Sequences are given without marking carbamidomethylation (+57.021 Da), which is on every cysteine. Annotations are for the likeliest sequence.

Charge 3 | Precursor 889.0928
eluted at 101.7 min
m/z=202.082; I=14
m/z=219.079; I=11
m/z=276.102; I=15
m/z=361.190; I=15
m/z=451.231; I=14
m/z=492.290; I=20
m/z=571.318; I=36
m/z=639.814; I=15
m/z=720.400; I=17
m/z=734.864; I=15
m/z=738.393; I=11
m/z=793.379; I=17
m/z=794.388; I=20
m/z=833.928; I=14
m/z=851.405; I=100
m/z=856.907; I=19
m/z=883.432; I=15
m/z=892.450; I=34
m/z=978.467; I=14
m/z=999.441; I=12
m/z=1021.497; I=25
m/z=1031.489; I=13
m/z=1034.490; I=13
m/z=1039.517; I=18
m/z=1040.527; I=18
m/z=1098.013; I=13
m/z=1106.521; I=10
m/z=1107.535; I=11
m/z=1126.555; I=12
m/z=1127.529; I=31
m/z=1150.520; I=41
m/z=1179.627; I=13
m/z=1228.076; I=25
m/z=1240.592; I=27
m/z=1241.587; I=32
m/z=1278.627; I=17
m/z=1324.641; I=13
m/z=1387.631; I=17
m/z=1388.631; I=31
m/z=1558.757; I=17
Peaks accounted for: [(492.290, "y4+"), (720.400, "y6+"), (892.450, "y8+"), (1021.497, "y9+"), (1150.520, "y10+"), (1278.627, "y11+"), (639.814, "y11++"), (833.928, "y15++"), (978.467, "y18++"), (1106.521, "y20++"), (1228.076, "y23++"), (999.441, "b10+"), (1240.592, "b13+"), (1387.631, "b14+"), (1098.013, "y20-NH3++"), (883.432, "precursor-NH3+++"), (1241.587, "b13+ M+1")]
Peptide: LPGGEQQSSDAGLFKEEGDLDFLGR
How sure: very likely
Could also be: none found
Elemental formula: C115H177N31O42
Monoisotopic mass: 2664.2667 Da
Cleavages seen: 11 of 24
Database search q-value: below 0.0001
From protein: RNA binding motif protein 6 (Rbm6, A0A8C2MIY9)
Species: Cricetulus griseus

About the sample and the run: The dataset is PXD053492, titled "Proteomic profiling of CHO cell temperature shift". Sample species: Cricetulus griseus. Sample conditions: strain: CHO-K1 (monoclonal antibody producing); material: cells; medium: SFM-II; treatment: 37 °C (no shift). The protein sample was treated with trypsin for digestion. The spectra come from Orbitrap Eclipse, and fragmentation was by HCD.